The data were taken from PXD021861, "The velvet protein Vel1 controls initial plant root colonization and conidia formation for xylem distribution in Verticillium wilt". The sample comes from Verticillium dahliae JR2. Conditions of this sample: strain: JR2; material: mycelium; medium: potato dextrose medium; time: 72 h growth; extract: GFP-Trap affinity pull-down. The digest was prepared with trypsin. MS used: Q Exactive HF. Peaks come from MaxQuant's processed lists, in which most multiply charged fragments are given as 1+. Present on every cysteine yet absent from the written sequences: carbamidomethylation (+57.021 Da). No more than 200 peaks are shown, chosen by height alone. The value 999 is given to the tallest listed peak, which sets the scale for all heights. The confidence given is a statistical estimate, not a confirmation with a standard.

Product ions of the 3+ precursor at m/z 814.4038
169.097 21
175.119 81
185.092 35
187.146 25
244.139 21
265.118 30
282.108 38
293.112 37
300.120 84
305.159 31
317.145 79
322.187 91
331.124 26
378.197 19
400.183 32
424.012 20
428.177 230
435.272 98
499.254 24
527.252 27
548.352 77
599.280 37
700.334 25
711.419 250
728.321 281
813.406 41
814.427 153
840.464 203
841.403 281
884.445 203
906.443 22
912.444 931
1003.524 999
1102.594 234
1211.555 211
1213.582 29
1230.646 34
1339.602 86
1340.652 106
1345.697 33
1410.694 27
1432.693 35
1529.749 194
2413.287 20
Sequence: SRPEEEIAPSDQVYEYIIFR [high]
Formula: C110H165N27O36; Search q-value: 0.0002
What each peak is: 175.119: y1 | 322.187: y2 | 435.272: y3 | 548.352: y4 | 711.419: y5 | 840.464: y6 | 1003.524: y7 | 1102.594: y8 | 1230.646: y9 | 1345.697: y10 | 1432.693: y11 | 1529.749: y12 | 244.139: b2 | 599.280: b5 | 728.321: b6 | 841.403: b7 | 912.444: b8 | 1211.555: b11 | 1339.602: b12 | 305.159: y2-NH3 | 813.406: a7 | 884.445: a8 | 169.097: int AP | 185.092: int PS | 265.118: int YE-CO | 282.108: int PSD-H2O | 293.112: int YE | 300.120: int PSD | 331.124: int SDQ | 428.177: int PSDQ